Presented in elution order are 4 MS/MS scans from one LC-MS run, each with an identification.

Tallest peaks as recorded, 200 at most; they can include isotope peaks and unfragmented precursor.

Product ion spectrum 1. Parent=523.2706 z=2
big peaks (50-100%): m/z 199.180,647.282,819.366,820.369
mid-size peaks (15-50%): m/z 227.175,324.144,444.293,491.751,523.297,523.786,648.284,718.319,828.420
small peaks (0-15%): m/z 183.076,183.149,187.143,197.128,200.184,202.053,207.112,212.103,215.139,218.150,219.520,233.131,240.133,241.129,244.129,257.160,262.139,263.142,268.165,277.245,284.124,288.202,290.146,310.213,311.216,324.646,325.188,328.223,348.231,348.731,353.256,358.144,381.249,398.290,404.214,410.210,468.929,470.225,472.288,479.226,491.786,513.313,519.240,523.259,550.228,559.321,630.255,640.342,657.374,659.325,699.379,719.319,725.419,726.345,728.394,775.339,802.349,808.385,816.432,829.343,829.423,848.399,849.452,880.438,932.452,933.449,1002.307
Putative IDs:
#1 ILTAPMEDR (confidence 99%)
Annotated peaks: 290.15 y2, 550.23 y4, 647.28 y5, 324.14 y5++, 718.32 y6, 819.37 y7, 932.45 y8, 227.18 b2, 328.22 b3, 630.26 y5-NH3, 310.21 b3-H2O, 381.25 b4-H2O, 199.18 a2, 187.14 int(LT-CO), 197.13 int(LT-H2O), 215.14 int(LT), 358.14 int(PME), 200.18 a2 iso1, 311.22 b3-H2O iso1, 324.65 y5++ iso1, 648.28 y5 iso1, 719.32 y6 iso1, 820.37 y7 iso1, 933.45 y8 iso1

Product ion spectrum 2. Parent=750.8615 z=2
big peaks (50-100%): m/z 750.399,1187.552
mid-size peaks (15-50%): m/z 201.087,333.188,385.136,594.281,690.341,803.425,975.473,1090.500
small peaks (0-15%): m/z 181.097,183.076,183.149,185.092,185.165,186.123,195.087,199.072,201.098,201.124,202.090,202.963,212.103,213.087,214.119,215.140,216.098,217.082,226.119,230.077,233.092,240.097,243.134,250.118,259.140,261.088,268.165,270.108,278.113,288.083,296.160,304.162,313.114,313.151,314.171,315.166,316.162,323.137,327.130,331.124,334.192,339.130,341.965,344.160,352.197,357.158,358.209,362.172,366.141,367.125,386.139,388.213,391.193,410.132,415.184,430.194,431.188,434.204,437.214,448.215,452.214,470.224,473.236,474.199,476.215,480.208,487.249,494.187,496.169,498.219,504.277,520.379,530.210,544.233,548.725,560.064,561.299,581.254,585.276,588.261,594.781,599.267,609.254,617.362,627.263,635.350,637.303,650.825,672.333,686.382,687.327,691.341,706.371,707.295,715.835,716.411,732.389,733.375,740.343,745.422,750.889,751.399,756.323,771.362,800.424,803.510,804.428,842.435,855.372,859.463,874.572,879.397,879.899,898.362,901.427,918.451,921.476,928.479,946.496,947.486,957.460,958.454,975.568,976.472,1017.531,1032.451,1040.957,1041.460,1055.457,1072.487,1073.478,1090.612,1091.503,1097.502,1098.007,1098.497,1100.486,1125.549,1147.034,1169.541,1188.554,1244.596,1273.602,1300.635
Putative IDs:
#1 EALPDGDIEIDGTR (confidence 99%)
Annotated peaks: 333.19 y3, 448.22 y4, 561.30 y5, 690.34 y6, 803.43 y7, 918.45 y8, 975.47 y9, 1090.50 y10, 1187.55 y11, 594.28 y11++, 1300.64 y12, 650.83 y12++, 201.09 b2, 314.17 b3, 259.14 y2-NH3, 316.16 y3-NH3, 431.19 y4-NH3, 672.33 y6-H2O, 901.43 y8-NH3, 957.46 y9-H2O, 1072.49 y10-H2O, 1169.54 y11-H2O, 585.28 y11-H2O++, 183.08 b2-H2O, 296.16 b3-H2O, 185.09 int(PD-CO), 213.09 int(PD), 215.14 int(IE-CO), 243.13 int(IE), 270.11 int(PDG), 288.08 int(DGD), 385.14 int(PDGD), 415.18 int(GDIE), 498.22 int(PDGDI), 627.26 int(PDGDIE), 202.09 b2 iso1, 334.19 y3 iso1, 386.14 int(PDGD) iso1, 594.78 y11++ iso1, 691.34 y6 iso1, 804.43 y7 iso1, 976.47 y9 iso1, 1091.50 y10 iso1, 1188.55 y11 iso1

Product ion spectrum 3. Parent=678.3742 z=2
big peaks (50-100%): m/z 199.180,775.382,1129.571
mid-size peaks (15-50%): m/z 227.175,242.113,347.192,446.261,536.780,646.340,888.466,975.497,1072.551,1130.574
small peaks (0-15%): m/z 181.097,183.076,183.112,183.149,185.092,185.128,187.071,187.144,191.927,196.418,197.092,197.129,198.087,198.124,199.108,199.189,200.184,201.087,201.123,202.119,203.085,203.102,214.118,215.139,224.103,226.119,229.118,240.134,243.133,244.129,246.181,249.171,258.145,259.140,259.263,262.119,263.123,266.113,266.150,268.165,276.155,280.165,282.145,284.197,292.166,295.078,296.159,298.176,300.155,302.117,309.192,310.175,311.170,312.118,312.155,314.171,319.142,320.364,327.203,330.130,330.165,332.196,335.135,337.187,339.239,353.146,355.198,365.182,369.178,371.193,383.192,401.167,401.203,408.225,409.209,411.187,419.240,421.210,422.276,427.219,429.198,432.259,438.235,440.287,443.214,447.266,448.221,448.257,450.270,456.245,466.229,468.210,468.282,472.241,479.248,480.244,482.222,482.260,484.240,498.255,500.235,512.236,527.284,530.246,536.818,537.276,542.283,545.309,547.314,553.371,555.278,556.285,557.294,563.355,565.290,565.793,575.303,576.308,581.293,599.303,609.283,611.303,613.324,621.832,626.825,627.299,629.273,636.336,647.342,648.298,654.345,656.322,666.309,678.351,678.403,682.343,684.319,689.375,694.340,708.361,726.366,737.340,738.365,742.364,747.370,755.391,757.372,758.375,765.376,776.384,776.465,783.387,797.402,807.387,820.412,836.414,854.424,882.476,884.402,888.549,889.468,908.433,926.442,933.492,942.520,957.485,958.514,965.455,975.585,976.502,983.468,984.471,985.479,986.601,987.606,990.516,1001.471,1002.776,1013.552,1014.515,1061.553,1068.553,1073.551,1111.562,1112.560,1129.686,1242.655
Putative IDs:
#1 IIGPSIEAEVAEK (confidence 99%)
Annotated peaks: 276.16 y2, 347.19 y3, 446.26 y4, 575.30 y5, 646.34 y6, 775.38 y7, 888.47 y8, 975.50 y9, 1072.55 y10, 536.78 y10++, 1129.57 y11, 565.29 y11++, 1242.66 y12, 621.83 y12++, 227.18 b2, 284.20 b3, 468.28 b5, 258.15 y2-H2O, 330.17 y3-NH3, 757.37 y7-H2O, 957.49 y9-H2O, 479.25 y9-H2O++, 1111.56 y11-H2O, 556.29 y11-H2O++, 613.32 y12-NH3++, 450.27 b5-H2O, 563.36 b6-H2O, 199.18 a2, 440.29 a5, 183.08 int(EA-H2O), 183.11 int(SI-H2O), 185.09 int(PS), 201.09 int(EA), 201.12 int(SI), 215.14 int(IE-CO), 224.10 int(GPS-H2O), 229.12 int(EV), 242.11 int(GPS), 243.13 int(IE), 268.17 int(IGP), 280.17 int(PSI-H2O), 282.15 int(AEV-H2O), 296.16 int(IEA-H2O), 298.18 int(PSI), 300.16 int(AEV), 312.12 int(EAE-H2O), 314.17 int(IEA), 330.13 int(EAE), 355.20 int(IGPS), 371.19 int(AEVA), 401.20 int(SIEA), 427.22 int(PSIE), 429.20 int(EAEV), 443.21 int(IEAE), 498.26 int(PSIEA), 627.30 int(PSIEAE), 200.18 a2 iso1, 447.27 y4 iso1, 565.79 y11++ iso1, 576.31 y5 iso1, 647.34 y6 iso1, 758.38 y7-H2O iso1, 776.38 y7 iso1, 889.47 y8 iso1, 976.50 y9 iso1, 1073.55 y10 iso1, 1112.56 y11-H2O iso1, 1130.57 y11 iso1

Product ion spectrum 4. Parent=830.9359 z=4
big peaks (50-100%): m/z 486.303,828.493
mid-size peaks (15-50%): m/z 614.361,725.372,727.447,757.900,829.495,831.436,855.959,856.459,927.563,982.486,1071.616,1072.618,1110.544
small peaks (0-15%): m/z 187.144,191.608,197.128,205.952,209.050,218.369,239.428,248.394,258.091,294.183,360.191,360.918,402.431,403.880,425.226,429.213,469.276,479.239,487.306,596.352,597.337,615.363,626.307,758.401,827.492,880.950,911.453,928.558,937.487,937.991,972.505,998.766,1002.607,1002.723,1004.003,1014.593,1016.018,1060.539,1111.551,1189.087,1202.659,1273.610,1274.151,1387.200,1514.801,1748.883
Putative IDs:
#1 LNNHFVWAQYKIPVYSSAMGSVTLQPTLR (confidence 99%)
Annotated peaks: 486.30 y4, 614.36 y5, 727.45 y6, 828.49 y7, 927.56 y8, 1014.59 y9, 1071.62 y10, 1202.66 y11, 479.24 b4, 626.31 b5, 725.37 b6, 911.45 b7, 982.49 b8, 1110.54 b9, 1273.61 b10, 1514.80 b12, 757.90 b12++, 855.96 b14++, 937.49 b15++, 469.28 y4-NH3, 596.35 y5-H2O, 597.34 y5-NH3, 1016.02 b17-NH3++, 1189.09 b21-NH3++, 197.13 int(PV), 360.19 int(PVY), 487.31 y4 iso1, 615.36 y5 iso1, 758.40 b12++ iso1, 829.50 y7 iso1, 856.46 b14++ iso1, 928.56 y8 iso1, 937.99 b15++ iso1, 1072.62 y10 iso1, 1111.55 b9 iso1

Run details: The sample was prepared from Chlorobaculum tepidum TLS. Conditions of this sample: material: whole cell lysate; time: 40 hours post incubation. Cleaved with trypsin. Ion dissociation was performed by HCD.